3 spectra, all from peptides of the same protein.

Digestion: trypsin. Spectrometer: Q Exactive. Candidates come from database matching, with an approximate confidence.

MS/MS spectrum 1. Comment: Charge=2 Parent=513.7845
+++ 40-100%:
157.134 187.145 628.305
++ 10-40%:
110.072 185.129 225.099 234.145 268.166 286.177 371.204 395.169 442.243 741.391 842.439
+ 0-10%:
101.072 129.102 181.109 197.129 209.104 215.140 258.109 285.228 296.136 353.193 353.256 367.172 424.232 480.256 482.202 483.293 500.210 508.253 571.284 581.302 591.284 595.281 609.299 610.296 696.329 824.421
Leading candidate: AITLGEAHSK, 99%
Assigned peaks: 157.13 a(2) | 628.31 y(6) | 187.15 internal IT-CO | 185.13 b(2) | 842.44 y(8) | 110.07 imm(H) | 371.20 y(3) | 741.39 y(7) | 442.24 y(4) | 268.17 b(3)-H2O | 395.17 internal GEAH | 286.18 b(3) | 234.15 y(2) | 225.10 internal HS | 610.30 y(6)-H2O | 353.19 y(3)-H2O | 209.10 internal AH | 215.14 internal IT | 824.42 y(8)-H2O | 197.13 internal IT-H2O | 129.10 y(1)-H2O | 181.11 internal AH-CO | 424.23 y(4)-H2O | 571.28 y(5) | 296.14 internal AHS | 258.11 internal GEA

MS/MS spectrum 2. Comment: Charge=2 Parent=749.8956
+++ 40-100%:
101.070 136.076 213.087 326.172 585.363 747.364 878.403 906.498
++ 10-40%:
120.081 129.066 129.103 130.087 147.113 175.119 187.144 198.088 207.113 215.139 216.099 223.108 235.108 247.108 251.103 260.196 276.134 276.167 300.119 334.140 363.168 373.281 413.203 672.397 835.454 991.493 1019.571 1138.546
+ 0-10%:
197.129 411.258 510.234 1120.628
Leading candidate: GASYTLAYSPDLLK, 99%
Assigned peaks: 136.08 imm(Y) | 585.36 y(5) | 101.07 a(2) | 326.17 internal PDL | 906.50 y(8) | 213.09 internal PD | 223.11 internal SY-CO | 672.40 y(6) | 835.45 y(7) | 129.10 y(1)-H2O | 147.11 y(1) | 300.12 internal SPD | 216.10 b(3) | 129.07 b(2) | 413.20 internal SPDL | 260.20 y(2) | 373.28 y(3) | 215.14 internal TL | 251.10 internal SY | 130.09 y(1)-NH3 | 198.09 b(3)-H2O | 187.14 internal TL-CO | 1019.57 y(9) | 197.13 internal TL-H2O | 1120.63 y(10)
Probably co-isolated: SFQFIMPSASETR, 2+, precursor 750.86. Ions: 175.12 y(1) | 235.11 b(2) | 276.17 y(2) | 363.17 b(3) | 510.23 b(4) | 747.36 y(7) | 878.40 y(8) | 991.49 y(9)

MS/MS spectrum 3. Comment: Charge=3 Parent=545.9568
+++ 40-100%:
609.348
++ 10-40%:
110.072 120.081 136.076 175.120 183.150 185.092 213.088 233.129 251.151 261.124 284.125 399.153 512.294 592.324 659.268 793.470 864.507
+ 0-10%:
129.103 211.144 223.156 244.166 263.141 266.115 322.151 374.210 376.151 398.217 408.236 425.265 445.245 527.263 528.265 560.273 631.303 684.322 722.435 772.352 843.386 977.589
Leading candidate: DPADPYIAAIPSHLR, 98%
Assigned peaks: 609.35 y(5) | 136.08 imm(Y) | 261.12 internal PY | 864.51 y(8) | 284.13 b(3) | 233.13 internal PY-CO | 110.07 imm(H) | 251.15 internal HL | 175.12 y(1) | 185.09 a(2) | 183.15 internal IP-CO | 793.47 y(7) | 512.29 y(4) | 399.15 b(4) | 659.27 b(6) | 213.09 b(2) | 592.32 y(5)-NH3 | 772.35 b(7) | 425.27 y(3) | 374.21 internal PYI | 376.15 internal DPY | 722.44 y(6) | 322.15 internal PSH | 977.59 y(9) | 843.39 b(8) | 408.24 y(3)-NH3 | 223.16 internal HL-CO | 445.25 internal PYIA | 266.12 b(3)-H2O | 211.14 internal IP

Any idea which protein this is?
DUF5940 domain-containing protein (HMPREF9195_01244, A0AA87TGM3, Treponema medium).

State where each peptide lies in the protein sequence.
GASYTLAYSPDLLK (8-21), DPADPYIAAIPSHLR (34-48), AITLGEAHSK (137-146).

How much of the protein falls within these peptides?
The sequence coverage is 39 of 516 residues, equal to 8%.